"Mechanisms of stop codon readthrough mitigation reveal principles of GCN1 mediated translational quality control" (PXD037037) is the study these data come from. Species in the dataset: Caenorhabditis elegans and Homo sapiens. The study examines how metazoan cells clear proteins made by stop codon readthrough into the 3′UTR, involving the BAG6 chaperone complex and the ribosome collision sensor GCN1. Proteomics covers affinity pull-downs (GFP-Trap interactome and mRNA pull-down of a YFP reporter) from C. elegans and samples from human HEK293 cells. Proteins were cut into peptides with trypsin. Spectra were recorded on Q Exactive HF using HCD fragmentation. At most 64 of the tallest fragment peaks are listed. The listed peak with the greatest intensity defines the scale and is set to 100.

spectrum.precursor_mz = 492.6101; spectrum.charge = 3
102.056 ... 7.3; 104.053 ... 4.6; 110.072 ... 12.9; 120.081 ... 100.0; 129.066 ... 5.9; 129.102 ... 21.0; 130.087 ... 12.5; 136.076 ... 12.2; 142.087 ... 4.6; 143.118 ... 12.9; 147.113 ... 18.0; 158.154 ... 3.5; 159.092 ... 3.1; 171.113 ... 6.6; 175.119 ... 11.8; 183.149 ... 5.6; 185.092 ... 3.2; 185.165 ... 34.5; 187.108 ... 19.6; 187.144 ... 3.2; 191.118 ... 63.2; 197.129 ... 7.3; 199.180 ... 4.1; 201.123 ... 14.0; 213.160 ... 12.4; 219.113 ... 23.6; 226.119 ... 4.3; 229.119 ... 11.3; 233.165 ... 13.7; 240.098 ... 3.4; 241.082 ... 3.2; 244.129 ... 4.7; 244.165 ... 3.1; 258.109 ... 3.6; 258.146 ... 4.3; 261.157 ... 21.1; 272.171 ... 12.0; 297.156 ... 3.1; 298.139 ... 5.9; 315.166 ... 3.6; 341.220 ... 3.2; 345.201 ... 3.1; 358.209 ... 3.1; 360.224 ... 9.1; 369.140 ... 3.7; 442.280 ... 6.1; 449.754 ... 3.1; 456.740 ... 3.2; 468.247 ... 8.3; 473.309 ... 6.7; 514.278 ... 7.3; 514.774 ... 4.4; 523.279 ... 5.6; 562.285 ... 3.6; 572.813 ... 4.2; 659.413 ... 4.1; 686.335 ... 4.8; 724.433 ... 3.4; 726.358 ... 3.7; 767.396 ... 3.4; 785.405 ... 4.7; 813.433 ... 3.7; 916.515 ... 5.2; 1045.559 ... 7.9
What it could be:
1. AFLVEEQK(cm)IVNK 75%
Matched peaks: 147.11 = y(1) | 261.16 = y(2) | 360.22 = y(3) | 473.31 = y(4) | 659.41 = y(5) | 916.52 = y(7) | 1045.56 = y(8) | 523.28 = y(8)^2+ | 572.81 = y(9)^2+ | 219.11 = b(2) | 129.10 = y(1)-H2O | 130.09 = y(1)-NH3 | 244.13 = y(2)-NH3 | 449.75 = y(7)-H2O^2+ | 514.28 = y(8)-H2O^2+ | 514.77 = y(8)-NH3^2+ | 191.12 = a(2) | 185.17 = int(LV-CO) | 201.12 = int(VE-CO) | 213.16 = int(LV) | 229.12 = int(VE) | 240.10 = int(EQ-H2O) | 258.11 = int(EQ) | 315.17 = int(QK(cm)) | 102.06 = immonium E | 120.08 = immonium F